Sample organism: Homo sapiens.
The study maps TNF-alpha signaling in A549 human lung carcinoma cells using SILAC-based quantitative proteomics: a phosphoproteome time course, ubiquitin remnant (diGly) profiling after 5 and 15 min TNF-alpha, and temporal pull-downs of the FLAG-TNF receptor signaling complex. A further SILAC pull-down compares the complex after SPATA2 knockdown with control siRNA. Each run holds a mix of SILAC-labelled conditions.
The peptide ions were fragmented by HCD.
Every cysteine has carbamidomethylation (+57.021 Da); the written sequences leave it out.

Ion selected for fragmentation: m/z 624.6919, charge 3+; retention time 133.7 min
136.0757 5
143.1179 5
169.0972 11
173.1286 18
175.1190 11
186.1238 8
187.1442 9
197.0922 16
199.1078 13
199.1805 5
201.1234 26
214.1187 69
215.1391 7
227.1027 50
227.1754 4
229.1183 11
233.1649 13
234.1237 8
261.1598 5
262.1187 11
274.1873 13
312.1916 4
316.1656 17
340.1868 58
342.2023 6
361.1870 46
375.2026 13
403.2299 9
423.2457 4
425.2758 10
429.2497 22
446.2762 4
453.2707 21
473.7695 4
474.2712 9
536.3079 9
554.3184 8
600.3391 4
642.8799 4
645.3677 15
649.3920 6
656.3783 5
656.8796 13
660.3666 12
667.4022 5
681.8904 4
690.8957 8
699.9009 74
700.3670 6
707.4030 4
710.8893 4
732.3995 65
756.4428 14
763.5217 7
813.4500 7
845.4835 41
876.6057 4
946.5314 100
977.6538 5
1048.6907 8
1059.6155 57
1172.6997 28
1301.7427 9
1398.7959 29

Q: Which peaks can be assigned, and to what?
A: y5+ = 645.3677, y6+ = 732.3995, y7+ = 845.4835, y7++ = 423.2457, y8+ = 946.5314, y8++ = 473.7695, y9+ = 1059.6155, y10+ = 1172.6997, y11+ = 1301.7427, y12+ = 1398.7959, y12++ = 699.9009, y13++ = 756.4428, b2+ = 214.1187, b3+ = 361.1870, b4+ = 474.2712, b6+ = 700.3670, b7+ = 813.4500, y12-H2O++ = 690.8957, b2-NH3+ = 197.0922, a2+ = 186.1238, a4+ = 446.2762, int LS-CO = 173.1286, int IT-CO = 187.1442, int PE-CO = 199.1078, int II-CO = 199.1805, int LS = 201.1234, int IT = 215.1391, int PE = 227.1027, int II = 227.1754, int EV = 229.1183, int FL-CO = 233.1649, int NF-CO = 234.1237, int FL = 261.1598, int NF = 262.1187, int LPE = 340.1868, int NFL = 375.2026, int LPEI = 453.2707, int PEIIT = 554.3184, int PEIITL = 667.4022

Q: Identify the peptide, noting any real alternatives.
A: VNFLPEIITLSKEVRN - 99%

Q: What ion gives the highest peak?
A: At m/z 946.5314 the ion is y8+, which denotes the last 8 residues (TLSKEVRN), charge 1+.

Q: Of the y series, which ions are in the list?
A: y5, y6, y7, y8, y9, y10, y11, y12 and y13.

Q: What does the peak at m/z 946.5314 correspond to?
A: The signal at m/z 946.5314 corresponds to y8+, namely the last 8 residues (TLSKEVRN), charge 1+.

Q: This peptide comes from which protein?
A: Cytoplasmic dynein 1 heavy chain 1 (DYNC1H1, Q14204), residues 737 to 752.